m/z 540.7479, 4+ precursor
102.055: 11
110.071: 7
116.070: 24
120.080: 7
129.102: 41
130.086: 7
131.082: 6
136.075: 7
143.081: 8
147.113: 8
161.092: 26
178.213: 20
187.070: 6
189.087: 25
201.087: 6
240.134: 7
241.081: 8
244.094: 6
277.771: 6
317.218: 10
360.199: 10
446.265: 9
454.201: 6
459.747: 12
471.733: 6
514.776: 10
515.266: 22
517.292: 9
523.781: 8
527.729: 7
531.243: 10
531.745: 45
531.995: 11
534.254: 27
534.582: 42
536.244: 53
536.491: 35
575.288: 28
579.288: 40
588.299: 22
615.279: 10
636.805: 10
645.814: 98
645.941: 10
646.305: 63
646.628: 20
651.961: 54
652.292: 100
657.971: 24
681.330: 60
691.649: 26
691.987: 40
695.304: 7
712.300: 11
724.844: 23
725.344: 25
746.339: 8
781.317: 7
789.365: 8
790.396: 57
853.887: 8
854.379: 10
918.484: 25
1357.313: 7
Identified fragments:
| m/z | ion |
|---|---|
| 147.113 | y1 |
| 317.218 | y3 |
| 446.265 | y4 |
| 517.292 | y5 |
| 790.396 | y8 |
| 918.484 | y9 |
| 459.747 | y9++ |
| 523.781 | y10++ |
| 588.299 | y11++ |
| 645.814 | y12++ |
| 681.330 | y13++ |
| 724.844 | y14++ |
| 789.365 | y15++ |
| 853.887 | y16++ |
| 657.971 | y18+++ |
| 691.649 | y19+++ |
| 189.087 | b2 |
| 454.201 | b4 |
| 712.300 | b6 |
| 129.102 | y1-H2O |
| 130.086 | y1-NH3 |
| 514.776 | y10-H2O++ |
| 515.266 | y10-NH3++ |
| 579.288 | y11-H2O++ |
| 636.805 | y12-H2O++ |
| 781.317 | b7-H2O |
| 161.092 | a2 |
| 536.244 | parent-H2O++++ |
| 536.491 | parent-NH3++++ |
| 187.070 | int AD |
| 201.087 | int EA |
| 102.055 | imm E |
| 110.071 | imm H |
| 646.305 | y12++ 13C |
| 691.987 | y19+++ 13C |
| 725.344 | y14++ 13C |
| 854.379 | y16++ 13C |
Ranking:
1. STQHEESADEQKGSEAEGLK, 99%
Formula: C86H138N26O39
Theoretical neutral mass: 2158.9614 Da
Precursor error: +0.5 ppm
Matched intensity: 64%
Cleavages seen: 15 of 19
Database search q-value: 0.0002
Precursor neutral mass: 2158.962 Da
Cleavage: one end was not made by the enzyme
Stretches of unproven order: Q3-H4, G13-E15, G18-L19

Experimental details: Spectra were acquired by HCD fragmentation; the instrument was Orbitrap Fusion ETD. No biological sample was used; the peptides were synthesised.